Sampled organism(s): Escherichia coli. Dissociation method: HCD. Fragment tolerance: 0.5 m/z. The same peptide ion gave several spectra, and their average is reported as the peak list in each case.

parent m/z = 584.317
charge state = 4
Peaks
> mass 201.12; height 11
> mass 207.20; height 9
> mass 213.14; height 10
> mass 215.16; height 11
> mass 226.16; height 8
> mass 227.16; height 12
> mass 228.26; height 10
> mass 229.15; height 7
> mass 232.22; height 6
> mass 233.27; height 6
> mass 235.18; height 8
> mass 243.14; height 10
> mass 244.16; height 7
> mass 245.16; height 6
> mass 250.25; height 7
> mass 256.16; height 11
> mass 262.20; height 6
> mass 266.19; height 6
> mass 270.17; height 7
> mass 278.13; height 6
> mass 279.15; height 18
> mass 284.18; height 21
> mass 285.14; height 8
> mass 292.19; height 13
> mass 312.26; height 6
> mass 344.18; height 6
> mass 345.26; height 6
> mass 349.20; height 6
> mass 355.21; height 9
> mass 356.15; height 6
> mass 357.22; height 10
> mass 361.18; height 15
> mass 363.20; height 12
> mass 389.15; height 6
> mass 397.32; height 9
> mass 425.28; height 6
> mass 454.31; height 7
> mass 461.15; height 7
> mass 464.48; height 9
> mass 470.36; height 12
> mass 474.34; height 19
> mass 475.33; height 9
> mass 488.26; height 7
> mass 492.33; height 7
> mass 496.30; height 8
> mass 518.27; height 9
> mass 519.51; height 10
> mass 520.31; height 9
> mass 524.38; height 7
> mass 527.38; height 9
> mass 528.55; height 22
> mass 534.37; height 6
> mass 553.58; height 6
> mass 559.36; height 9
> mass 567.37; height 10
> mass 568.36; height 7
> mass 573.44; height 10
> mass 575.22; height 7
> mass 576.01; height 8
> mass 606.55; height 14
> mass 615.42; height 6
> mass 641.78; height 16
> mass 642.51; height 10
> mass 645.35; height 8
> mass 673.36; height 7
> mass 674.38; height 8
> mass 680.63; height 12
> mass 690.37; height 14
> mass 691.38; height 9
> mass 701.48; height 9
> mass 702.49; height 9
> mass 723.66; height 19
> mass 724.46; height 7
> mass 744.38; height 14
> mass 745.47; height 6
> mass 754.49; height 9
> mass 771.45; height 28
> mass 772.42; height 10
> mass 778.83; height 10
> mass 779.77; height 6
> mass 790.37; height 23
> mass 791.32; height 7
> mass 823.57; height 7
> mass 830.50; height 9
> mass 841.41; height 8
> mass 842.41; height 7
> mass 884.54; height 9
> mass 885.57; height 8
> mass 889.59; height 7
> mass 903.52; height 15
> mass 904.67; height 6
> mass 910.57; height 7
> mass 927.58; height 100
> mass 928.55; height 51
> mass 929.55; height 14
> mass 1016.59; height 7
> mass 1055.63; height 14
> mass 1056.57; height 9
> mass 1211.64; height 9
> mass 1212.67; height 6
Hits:
- AVIENYAQYAGVKPEQVLVSR [secure, 99%]
Chemical formula: C105H168N28O32
Calculated mass: 2333.2379 Da
Protein: Histidinol-phosphate aminotransferase (hisC, P06986)
Organism: Escherichia coli
Peak annotations: 927.58 -> y8 | 928.55 -> y8 13C | 528.55 -> y9 2+ | 284.18 -> b3 | 723.66 -> y13 2+ | 474.34 -> y4 | 361.18 -> y3 | 606.55 -> y11 2+ | 1055.63 -> y9 | 690.37 -> b6 | 256.16 -> a3 | 573.44 -> y5 | 1211.64 -> y11 | 527.38 -> b5 | 830.50 -> y7 | 1056.57 -> y9 13C | 464.48 -> y8 2+ | 701.48 -> y6 | 673.36 -> b6-NH3 | 889.59 -> b8 | 910.57 -> y8-NH3 | 262.20 -> y2 | 1212.67 -> y11 13C | 266.19 -> b3-H2O | 344.18 -> y3-NH3